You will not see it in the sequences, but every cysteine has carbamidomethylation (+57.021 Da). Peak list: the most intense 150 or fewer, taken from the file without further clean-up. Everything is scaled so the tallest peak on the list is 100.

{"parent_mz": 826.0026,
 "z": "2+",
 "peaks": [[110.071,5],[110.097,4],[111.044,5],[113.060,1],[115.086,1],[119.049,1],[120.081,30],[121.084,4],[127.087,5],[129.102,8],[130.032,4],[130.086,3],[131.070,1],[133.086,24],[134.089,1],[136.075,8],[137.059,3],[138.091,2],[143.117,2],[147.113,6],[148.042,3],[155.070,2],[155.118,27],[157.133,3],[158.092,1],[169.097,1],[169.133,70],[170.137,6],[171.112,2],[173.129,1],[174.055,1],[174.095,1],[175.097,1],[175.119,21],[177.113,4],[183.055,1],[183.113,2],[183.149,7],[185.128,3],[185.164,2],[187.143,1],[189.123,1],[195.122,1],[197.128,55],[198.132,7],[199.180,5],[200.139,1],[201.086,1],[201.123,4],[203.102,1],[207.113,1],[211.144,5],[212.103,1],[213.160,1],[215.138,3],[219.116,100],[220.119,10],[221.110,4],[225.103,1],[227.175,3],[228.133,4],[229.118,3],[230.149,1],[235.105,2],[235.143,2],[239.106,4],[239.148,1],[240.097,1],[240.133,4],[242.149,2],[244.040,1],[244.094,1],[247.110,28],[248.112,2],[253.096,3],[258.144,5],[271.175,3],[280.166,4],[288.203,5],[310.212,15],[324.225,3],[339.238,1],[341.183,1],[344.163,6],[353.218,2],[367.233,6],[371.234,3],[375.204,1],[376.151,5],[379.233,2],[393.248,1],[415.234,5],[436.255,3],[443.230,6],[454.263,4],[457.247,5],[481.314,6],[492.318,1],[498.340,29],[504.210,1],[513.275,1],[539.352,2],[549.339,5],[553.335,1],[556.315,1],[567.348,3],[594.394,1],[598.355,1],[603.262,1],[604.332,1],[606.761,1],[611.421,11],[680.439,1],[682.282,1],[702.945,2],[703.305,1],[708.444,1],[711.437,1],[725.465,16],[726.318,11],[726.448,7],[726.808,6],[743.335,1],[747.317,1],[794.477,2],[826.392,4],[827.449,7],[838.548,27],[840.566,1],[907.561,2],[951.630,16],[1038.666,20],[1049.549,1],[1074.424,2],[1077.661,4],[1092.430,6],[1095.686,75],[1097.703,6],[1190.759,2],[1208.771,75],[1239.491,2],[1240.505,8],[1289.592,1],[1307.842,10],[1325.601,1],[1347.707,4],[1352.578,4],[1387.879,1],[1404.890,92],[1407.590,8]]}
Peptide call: M(ox)VPVLGSLLNLPIIR (firm)
Modified residues: oxidation on M1
Formula: C76H135N19O19S
Mass error: +0.2 ppm
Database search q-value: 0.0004
Fragment assignments:
219.116	a2
1404.890	y13
1095.686	y10
1208.771	y11
169.133	int VP-28
197.128	int VP
498.340	y4
247.110	b2
838.548	y7
175.119	y1
1038.666	y9
725.465	y6
951.630	y8
310.212	int PVL
611.421	y5
1307.842	y12
220.119	a2 isotope
183.149	int LP-28
198.132	int VP isotope
170.137	int VP-28 isotope
481.314	y4-17
367.233	int PVLG
344.163	b3
443.230	b4
211.144	int LP
199.180	int LL-28
549.339	b6-64
288.203	y2
415.234	a4
258.144	int LGS
454.263	int PVLGS
228.133	int LN
240.133	int LGS-18
280.166	b3-64
201.123	int SL
271.175	y2-17
324.225	int LPI
567.348	int PVLGSL
227.175	int LL
143.117	int LG-28
702.945	y13(2+)
171.112	int LG
185.164	int VL-28
183.113	b2-64
379.233	b4-64
1190.759	y11-18
248.112	b2 isotope
173.129	int SL-28
200.139	int LN-28
158.092	y1-17
213.160	int VL
556.315	b5
492.318	b5-64
594.394	y5-17
708.444	y6-17

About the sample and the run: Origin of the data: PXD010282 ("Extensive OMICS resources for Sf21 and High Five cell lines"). Species listed for the study: Spodoptera frugiperda and Trichoplusia ni. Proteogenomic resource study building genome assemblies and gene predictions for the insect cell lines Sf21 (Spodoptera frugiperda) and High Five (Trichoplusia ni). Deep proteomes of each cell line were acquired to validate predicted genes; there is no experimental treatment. Recorded for this sample: strain: Sf21; material: cells; extract: tryptic peptides, high pH reversed-phase prefractionated; method: MaxQuant Andromeda peak list, HCD FTMS. Enzymatic digestion was performed using trypsin. Fragment peaks have been charge-reduced to 1+ wherever their charge could be determined.